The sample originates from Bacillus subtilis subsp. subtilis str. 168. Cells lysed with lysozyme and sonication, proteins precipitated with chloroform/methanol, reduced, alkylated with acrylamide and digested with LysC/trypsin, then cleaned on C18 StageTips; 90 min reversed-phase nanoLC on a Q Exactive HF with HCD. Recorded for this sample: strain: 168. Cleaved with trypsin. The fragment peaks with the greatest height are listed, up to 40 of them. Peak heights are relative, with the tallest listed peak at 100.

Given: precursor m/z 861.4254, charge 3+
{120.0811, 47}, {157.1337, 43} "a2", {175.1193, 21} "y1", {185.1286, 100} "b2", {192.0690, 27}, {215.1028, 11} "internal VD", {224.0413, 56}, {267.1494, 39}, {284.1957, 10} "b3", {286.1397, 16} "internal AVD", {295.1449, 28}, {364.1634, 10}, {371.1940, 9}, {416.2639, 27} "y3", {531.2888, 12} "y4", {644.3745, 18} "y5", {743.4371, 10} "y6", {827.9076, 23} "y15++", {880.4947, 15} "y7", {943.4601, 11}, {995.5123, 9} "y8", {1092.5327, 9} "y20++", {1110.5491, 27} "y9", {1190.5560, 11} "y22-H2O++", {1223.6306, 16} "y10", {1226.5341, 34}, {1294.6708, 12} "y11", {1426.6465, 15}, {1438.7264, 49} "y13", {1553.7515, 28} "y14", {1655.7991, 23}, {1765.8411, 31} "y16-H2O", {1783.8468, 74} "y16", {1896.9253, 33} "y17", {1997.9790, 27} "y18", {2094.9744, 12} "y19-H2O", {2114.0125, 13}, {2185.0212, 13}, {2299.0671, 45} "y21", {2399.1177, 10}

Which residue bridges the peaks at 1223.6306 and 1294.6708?
The gap amounts to 71.0402; the matching residue is alanine (A) at residue mass 71.0371.

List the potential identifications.
LAVDADTIETN(+0.98)GSAIDDHVIDQIR - 99%

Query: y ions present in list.
y1, y3, y4, y5, y6, y7, y8, y9, y10, y11, y13, y14, y15, y16, y17, y18, y20 and y21.

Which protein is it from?
Ribonuclease M5 (rnmV, P37547), residues 20 to 43.

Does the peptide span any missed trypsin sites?
Missed cleavages: none.